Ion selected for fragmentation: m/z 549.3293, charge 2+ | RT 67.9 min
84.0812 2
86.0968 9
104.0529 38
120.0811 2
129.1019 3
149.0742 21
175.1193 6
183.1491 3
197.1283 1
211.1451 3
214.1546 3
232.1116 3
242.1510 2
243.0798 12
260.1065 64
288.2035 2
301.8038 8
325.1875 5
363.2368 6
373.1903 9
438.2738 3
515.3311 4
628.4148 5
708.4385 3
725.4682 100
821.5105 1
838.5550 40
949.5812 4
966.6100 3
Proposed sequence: MQLPLNIIR (99%)
Formula: C49H88N14O12S | Monoisotopic mass: 1096.6427 Da | Error: +1.2 ppm | Explained intensity: 89% | Cleavages seen: 7 of 8 | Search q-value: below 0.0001 | Order not fixed by the main ion series: N6-I7
Marked peaks: imm(L/I) at 86.10, imm(M) at 104.05, y1+ at 175.12, LP-CO internal at 183.15, LP internal at 211.15, QL-CO internal at 214.15, a2+ at 232.11, QL internal at 242.15, b2-NH3+ at 243.08, b2+ at 260.11, y2+ at 288.20, PLN internal at 325.19, y6++ at 363.24, b3+ at 373.19, LPLN internal at 438.27, y4+ at 515.33, y5+ at 628.41, y6-NH3+ at 708.44, y6+ at 725.47, y7+ at 838.56, y8-NH3+ at 949.58, y8+ at 966.61

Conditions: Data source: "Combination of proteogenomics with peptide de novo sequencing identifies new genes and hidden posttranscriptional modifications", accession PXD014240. The sample is from Sordaria macrospora. Experimental condition: strain: R19027 (wild type); genotype: wild type; genome: PRJNA391581; material: mycelium; time: 7 days; medium: BMM liquid medium; method: trypsin digestion, pH 8. Proteins were proteolysed with trypsin.